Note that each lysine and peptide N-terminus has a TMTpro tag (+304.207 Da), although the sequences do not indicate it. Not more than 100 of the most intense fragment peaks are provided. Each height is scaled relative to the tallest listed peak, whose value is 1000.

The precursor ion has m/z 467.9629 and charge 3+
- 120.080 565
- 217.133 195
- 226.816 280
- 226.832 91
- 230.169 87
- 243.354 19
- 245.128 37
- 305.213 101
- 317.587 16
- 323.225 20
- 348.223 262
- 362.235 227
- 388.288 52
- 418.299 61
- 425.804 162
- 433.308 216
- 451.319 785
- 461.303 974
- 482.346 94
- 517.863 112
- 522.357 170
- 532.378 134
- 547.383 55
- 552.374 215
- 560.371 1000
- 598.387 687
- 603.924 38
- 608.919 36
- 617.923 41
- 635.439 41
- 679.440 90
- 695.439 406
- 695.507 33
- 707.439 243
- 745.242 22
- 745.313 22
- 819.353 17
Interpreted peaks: 451.319 -> y_1 +K | 598.387 -> y_2 +F | 695.439 -> y_3 +P | 348.223 -> y_3++ | 362.235 -> b_1 +G | 461.303 -> b_2 +V | 560.371 -> b_3 +V | 707.439 -> b_4 +F | 433.308 -> a_2 | 532.378 -> a_3 | 679.440 -> a_4 | 217.133 -> internal FP-CO | 245.128 -> internal FP | 120.080 -> F immonium | 305.213 -> whole tag
Call: GVVFPFK
ID confidence: confident, 98%
Mods: only the fixed ones; Molecular formula: C57[13C]14H110N10[15N]4O14; Theoretical neutral mass: 1400.8677 Da; Mass error: -0.6 ppm; Share of listed intensity explained: 78%; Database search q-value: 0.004

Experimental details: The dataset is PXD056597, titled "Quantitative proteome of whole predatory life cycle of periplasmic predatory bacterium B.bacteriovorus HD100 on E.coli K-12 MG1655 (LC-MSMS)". The sample analysed here came from Bdellovibrio bacteriovorus HD100. Recorded for this sample: strain: HD100 and K-12 MG1655; material: cell pellet; genotype: wild type; medium: Ca/HEPES buffer. Proteolysis was carried out with trypsin. Run on Orbitrap Fusion Lumos.